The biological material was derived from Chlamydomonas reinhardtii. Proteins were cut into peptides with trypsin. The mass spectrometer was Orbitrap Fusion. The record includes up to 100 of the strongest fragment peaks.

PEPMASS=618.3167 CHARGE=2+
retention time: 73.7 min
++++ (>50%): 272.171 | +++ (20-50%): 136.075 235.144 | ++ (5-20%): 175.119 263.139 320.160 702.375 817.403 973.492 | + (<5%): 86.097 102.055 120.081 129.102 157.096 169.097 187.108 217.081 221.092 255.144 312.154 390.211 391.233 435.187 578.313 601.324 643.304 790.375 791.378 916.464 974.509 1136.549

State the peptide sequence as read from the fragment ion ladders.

For the precursor at m/z 618.3167 in charge state 2+, the neutral mass is 1234.619 Da.

y series from the C-terminal end, starting value H2O + H+ (19.018):
y1 175.119: +156.101 = R
y2 272.171: +97.052 = P
y? 601.324: +329.153 = an unassigned stretch
y? 702.375: +101.051 = T
y? 817.403: +115.028 = D
y? 916.464: +99.061 = V
y? 973.492: +57.028 = G
y? 1136.549: +163.057 = Y
Difference between MH+ and the last y ion: 99.08 = V

Stepping through the b ions from the N-terminus, beginning from a proton (1.007):
b2 263.139: +262.132 = maybe V + Y; order not shown
b3 320.160: +57.021 = G

These steps get as far as VYGVDT(329.153 Da)PR, leaving the gaps open.

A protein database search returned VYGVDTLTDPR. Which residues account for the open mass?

The gap of 329.153 is LTD, calculated 329.159.
Peptide mass: 1234.619 Da (calculated).

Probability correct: 99%
Ion assignments: 272.171 y2; 136.075 immonium Y; 235.144 a2; 973.492 y9; 320.160 b3; 817.403 y7; 263.139 b2; 702.375 y6; 175.119 y1; 86.097 immonium L/I; 129.102 int(GV-CO); 221.092 int(YG); 255.144 y2-NH3; 435.187 int(YGVD); 1136.549 y10; 601.324 y5; 916.464 y8; 217.081 int(DT); 157.096 int(GV)